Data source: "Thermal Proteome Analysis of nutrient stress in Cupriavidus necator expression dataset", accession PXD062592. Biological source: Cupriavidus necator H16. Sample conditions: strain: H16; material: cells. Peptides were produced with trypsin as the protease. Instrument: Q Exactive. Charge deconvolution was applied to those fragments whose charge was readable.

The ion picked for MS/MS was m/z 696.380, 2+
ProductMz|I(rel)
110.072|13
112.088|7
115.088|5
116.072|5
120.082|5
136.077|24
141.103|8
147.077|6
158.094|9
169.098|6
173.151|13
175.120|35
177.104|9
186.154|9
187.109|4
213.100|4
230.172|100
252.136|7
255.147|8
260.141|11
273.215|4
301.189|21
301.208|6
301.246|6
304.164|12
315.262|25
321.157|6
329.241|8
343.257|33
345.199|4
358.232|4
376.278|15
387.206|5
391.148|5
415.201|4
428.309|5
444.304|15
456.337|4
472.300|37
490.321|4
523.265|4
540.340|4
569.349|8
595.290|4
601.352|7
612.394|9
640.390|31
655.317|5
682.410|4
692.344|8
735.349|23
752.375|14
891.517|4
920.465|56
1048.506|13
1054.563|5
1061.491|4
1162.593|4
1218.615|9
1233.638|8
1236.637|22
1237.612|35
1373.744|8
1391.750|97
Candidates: {"[TMT6plex]-LEPAPPGYYR": "99%"}
Modified residues: a TMT 6/10/11-plex tag on the N-terminus | Molecular formula: C63[13C]4H99N14[15N]O17 | Calculated mass: 1390.7448 Da | Intensity explained: 62% | Bond coverage: 8 of 9 | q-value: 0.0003 | Neutral mass: 1390.745 Da | Peptide ends: one end was not made by the enzyme | Residues whose order the peaks leave open: P6-G7
Annotated peaks: [(112.088, "imm R-NH3"), (136.077, "imm Y"), (158.094, "y1-NH3"), (175.120, "y1"), (230.172, "intact tag"), (252.136, "internal PPG"), (315.262, "a1"), (321.157, "y2-NH3"), (343.257, "b1"), (415.201, "internal PPGY"), (444.304, "a2"), (472.300, "b2"), (569.349, "b3"), (612.394, "a4"), (640.390, "b4"), (655.317, "y5"), (735.349, "y6-NH3"), (752.375, "y6"), (891.517, "b7"), (920.465, "y8"), (1054.563, "b8"), (1391.750, "precursor")]